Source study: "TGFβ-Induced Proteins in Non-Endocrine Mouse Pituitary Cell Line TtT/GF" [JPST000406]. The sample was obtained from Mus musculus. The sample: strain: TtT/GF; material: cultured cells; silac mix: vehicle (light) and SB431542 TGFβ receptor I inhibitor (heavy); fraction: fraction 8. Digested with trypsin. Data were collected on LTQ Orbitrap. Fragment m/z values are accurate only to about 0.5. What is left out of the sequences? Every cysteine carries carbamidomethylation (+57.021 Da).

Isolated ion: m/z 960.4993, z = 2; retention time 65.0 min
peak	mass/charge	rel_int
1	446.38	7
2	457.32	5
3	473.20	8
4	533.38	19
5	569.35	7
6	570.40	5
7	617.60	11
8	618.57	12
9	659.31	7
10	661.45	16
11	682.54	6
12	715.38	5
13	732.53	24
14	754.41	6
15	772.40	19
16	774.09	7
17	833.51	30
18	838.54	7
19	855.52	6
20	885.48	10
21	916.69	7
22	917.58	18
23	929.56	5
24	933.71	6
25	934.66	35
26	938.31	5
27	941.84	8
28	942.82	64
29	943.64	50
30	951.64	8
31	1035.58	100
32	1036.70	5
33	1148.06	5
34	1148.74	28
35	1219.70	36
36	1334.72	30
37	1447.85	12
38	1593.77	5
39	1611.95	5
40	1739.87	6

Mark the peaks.
mz,ion
446.38,y3 +HQR(+6.02)
533.38,y4 +S
661.45,y5 +Q
732.53,y6 +A
833.51,y7 +T
934.66,y8 +T
1035.58,y9 +T
1148.74,y10 +I
1219.70,y11 +A
1334.72,y12 +D
1447.85,y13 +I
774.09,y14++ +V
838.54,y15++ +E
473.20,b4
772.40,b7 +IDA
885.48,b8 +I
1611.95,b15
1739.87,b16 +Q
916.69,y8-H2O
917.58,y8-NH3
569.35,b5-NH3
754.41,b7-H2O
1593.77,b15-H2O
951.64,parent-H2O++
1036.70,y9 M+1

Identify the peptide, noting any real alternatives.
{"IMEVIDAITTTAQSHQR(+6.02)": 0.99}